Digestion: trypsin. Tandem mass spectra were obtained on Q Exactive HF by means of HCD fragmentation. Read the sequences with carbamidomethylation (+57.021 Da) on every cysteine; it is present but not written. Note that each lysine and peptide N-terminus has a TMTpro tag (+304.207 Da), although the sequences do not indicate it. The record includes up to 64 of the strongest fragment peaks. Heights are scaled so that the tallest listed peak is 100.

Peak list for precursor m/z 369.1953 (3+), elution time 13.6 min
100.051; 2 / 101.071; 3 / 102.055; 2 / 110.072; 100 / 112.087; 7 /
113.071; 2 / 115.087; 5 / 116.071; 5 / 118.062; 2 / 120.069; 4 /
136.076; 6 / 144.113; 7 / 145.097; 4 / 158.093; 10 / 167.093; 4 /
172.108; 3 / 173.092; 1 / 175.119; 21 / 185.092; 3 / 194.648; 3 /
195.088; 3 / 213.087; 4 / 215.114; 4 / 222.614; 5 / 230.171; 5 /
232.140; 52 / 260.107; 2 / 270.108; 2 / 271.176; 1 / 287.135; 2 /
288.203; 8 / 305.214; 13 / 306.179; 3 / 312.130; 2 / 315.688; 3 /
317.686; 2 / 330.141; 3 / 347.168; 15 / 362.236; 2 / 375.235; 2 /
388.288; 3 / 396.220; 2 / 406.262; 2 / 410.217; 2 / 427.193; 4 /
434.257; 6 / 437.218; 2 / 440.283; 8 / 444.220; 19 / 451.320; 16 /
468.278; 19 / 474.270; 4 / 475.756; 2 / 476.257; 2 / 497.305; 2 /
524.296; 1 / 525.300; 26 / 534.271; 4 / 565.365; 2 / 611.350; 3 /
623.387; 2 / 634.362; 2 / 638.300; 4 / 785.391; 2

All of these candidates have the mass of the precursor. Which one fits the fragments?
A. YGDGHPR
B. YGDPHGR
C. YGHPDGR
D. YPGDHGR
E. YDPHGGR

C, peptide YGHPDGR. For the b and y ions, the match counts are 4 for A, 5 for B, 8 for C, 4 for D and 4 for E.

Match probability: 99%
Fragment annotation: 110.072 imm. H, 112.087 imm. R-NH3, 136.076 imm. Y, 158.093 y(1)-NH3, 167.093 internal GH-CO, 175.119 y(1), 185.092 internal PD-CO, 195.088 internal GH, 213.087 internal PD, 215.114 y(2)-NH3, 222.614 y(4)^2, 232.140 y(2), 270.108 internal PDG, 305.214 tag ion, 330.141 y(3)-NH3, 347.168 y(3), 427.193 y(4)-NH3, 440.283 a(1), 444.220 y(4), 468.278 b(1), 497.305 a(2), 525.300 b(2), 634.362 a(3), 638.300 y(6)